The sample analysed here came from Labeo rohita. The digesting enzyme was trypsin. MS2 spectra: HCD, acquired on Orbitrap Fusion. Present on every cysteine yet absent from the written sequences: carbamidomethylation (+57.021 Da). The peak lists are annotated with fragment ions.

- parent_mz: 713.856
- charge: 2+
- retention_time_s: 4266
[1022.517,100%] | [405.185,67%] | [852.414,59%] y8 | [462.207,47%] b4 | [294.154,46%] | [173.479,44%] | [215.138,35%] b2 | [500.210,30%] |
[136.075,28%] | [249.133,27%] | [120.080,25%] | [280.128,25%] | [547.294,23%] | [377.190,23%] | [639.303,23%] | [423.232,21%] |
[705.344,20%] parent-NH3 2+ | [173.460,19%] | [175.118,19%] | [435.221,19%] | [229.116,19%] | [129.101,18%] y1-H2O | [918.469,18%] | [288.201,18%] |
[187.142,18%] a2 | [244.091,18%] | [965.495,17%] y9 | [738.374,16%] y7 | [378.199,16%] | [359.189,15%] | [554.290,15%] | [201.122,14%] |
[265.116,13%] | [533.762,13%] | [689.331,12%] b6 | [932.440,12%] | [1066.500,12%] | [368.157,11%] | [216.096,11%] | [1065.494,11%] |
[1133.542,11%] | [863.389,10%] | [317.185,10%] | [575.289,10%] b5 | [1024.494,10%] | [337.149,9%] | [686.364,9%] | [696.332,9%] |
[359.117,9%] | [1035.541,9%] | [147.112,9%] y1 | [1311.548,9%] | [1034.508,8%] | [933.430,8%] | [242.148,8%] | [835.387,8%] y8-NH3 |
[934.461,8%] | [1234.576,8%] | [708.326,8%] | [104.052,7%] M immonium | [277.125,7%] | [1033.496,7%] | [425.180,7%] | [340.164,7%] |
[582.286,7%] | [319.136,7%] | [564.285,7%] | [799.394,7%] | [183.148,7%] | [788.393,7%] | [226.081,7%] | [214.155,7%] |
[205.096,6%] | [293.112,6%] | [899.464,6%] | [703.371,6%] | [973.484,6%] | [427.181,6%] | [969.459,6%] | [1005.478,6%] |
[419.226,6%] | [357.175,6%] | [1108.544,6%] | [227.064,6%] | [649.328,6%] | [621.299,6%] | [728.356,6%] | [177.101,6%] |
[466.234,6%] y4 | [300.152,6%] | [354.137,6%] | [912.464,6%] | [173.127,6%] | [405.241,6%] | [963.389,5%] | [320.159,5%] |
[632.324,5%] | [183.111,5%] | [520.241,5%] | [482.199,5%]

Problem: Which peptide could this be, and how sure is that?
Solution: TLSCLNGSKSMTK
Confidence: firm, 99%
Alternatives: nothing close

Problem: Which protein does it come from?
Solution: Zinc finger BED domain-containing 1-like protein (ROHU_007968, A0A498MDG9), residues 1417 to 1429.

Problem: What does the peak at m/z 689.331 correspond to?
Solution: That peak, m/z 689.331, is b6: the first 6 residues (TLSCLN), charge 1+.

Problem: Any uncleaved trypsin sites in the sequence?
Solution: Missed sites: 1, after K9.